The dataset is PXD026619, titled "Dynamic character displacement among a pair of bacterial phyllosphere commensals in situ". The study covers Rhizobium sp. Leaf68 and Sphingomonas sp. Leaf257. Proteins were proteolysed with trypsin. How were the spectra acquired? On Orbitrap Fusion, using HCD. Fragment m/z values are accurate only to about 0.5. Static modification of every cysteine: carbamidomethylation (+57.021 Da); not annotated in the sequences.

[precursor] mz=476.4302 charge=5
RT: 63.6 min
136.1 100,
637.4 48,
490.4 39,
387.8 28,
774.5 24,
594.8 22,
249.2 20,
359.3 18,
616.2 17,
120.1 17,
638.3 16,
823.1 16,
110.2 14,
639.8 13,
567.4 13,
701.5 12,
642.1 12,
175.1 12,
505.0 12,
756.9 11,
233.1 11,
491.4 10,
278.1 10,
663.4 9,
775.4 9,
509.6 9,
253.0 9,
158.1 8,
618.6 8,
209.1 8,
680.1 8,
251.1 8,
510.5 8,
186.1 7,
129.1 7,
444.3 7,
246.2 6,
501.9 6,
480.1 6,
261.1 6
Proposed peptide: LYNAAHDQGM[Oxidation]KDMLHFMIAR (prob. 0.85); LYNAAHDQGMKDM[Oxidation]LHFMIAR (prob. 0.15)
Elemental formula: C103H160N30O29S3
Calculated monoisotopic mass: 2377.1130 Da
Mass error: +0.7 ppm
Backbone bonds with an ion: 11 of 19
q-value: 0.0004
Precursor neutral mass: 2377.115 Da
Order taken from the database: L1-Y2, H6-K11, D12-L14
Labelled peaks, assuming the first: 110.2 [immonium H], 120.1 [immonium F], 136.1 [immonium Y], 158.1 [y1-NH3], 175.1 [y1], 246.2 [y2], 249.2 [a2], 359.3 [y3], 387.8 [y6++], 490.4 [y4], 491.4 [y4 13C], 567.4 [y9++], 616.2 [y15+++], 637.4 [y5], 638.3 [y5 13C], 639.8 [y16+++], 663.4 [y17+++], 701.5 [y18+++], 774.5 [y6], 775.4 [y6 13C]